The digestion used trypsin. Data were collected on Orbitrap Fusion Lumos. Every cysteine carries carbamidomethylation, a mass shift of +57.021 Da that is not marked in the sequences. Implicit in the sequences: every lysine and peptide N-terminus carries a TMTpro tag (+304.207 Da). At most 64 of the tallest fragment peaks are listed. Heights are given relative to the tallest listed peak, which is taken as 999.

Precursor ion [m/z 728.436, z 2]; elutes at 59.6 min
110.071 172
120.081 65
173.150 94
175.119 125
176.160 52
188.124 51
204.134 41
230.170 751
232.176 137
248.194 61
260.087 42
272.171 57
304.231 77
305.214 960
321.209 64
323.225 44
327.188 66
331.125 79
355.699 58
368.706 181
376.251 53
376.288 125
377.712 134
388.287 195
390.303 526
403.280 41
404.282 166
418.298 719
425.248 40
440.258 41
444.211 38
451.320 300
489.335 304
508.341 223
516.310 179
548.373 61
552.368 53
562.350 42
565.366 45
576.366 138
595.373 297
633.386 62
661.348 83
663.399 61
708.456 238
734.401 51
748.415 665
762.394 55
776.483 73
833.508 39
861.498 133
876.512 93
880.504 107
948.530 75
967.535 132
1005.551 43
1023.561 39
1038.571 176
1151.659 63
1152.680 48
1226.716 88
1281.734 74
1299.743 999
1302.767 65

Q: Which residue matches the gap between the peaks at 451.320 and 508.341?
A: That is a gap of 57.021, so it matches glycine (G) (residue mass 57.021).

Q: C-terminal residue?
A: It is lysine (K).

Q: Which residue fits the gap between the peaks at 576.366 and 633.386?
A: The step is 57.020; glycine (G) has residue mass 57.021 and matches it.

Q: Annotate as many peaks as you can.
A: 451.320: y1 +K | 508.341: y2 +G | 595.373: y3 +S | 708.456: y4 +I | 880.504: y6 +GD | 967.535: y7 +S | 1038.571: y8 +A | 418.298: b1 +I | 489.335: b2 +A | 576.366: b3 +S | 633.386: b4 +G | 748.415: b5 +D | 861.498: b6 +I | 948.530: b7 +S | 1005.551: b8 +G | 390.303: a1 | 548.373: a3 | 833.508: a6 | 260.087: SGD internal | 331.125: ASGD internal | 305.214: whole tag

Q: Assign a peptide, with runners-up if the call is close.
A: IASGDISGK - 0.99

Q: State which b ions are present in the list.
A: b1, b2, b3, b4, b5, b6, b7 and b8.